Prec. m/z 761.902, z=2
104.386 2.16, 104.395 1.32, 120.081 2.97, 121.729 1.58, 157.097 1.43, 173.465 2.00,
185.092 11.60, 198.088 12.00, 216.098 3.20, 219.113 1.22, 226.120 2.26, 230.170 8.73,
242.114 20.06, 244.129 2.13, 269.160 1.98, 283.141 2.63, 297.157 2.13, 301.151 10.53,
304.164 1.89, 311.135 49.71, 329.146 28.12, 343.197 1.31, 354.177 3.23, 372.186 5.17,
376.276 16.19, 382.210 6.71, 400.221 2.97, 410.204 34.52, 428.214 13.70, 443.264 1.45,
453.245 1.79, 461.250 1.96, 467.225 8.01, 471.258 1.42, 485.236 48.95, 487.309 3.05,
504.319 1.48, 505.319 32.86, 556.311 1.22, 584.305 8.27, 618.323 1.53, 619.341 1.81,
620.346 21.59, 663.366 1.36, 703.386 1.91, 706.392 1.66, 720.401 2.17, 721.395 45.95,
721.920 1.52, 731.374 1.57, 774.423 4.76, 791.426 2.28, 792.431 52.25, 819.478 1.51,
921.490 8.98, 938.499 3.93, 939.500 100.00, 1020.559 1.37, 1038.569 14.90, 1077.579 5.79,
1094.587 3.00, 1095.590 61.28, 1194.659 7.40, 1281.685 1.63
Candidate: [+42.0106]-AAGSVGVFATDEK[+229.1629]
Est. probability: 0.99
Lower-ranked matches: n/a
PTMs: acetylation on the N-terminus and a TMT 6/10/11-plex tag on K13
Molecular formula: C64[13C]4H108N15[15N]O23
Matched intensity: 92%
Bond coverage: 11 of 12
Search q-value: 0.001
Neutral mass: 1521.789 Da
Identified fragments: y6+ 939.500, y8+ 1095.590, y5+ 792.431, b4-H2O+ 311.135, b6+ 485.236, y4+ 721.395, b5-H2O+ 410.204, y2+ 505.319, b4+ 329.146, y3+ 620.346, b3+ 242.114, y1+ 376.276, y7+ 1038.569, b5+ 428.214, int. AGS-H2O 198.088, b2+ 185.092, a4+ 301.151, y6-H2O+ 921.490, tag ion 230.170, b7+ 584.305, b6-H2O+ 467.225, y9+ 1194.659, y8-H2O+ 1077.579, y5-H2O+ 774.423, int. AGS 216.098, y2-H2O+ 487.309, imm F 120.081, a5+ 400.221, int. GSV-H2O 226.120, int. GSV 244.129, y6-H2O++ 461.250, y4-H2O+ 703.386, int. GVF 304.164, y10+ 1281.685, b8+ 731.374, a2+ 157.097, y7-H2O+ 1020.559, int. SVGV 343.197, int. FA 219.113, a7+ 556.311

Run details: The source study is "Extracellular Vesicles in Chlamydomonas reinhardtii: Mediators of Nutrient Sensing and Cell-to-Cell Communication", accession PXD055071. Species sampled: Chlamydomonas reinhardtii. The sample: material: extracellular vesicles from culture medium. The peptides come from proteins digested with trypsin. Instrument: Orbitrap Fusion, HCD.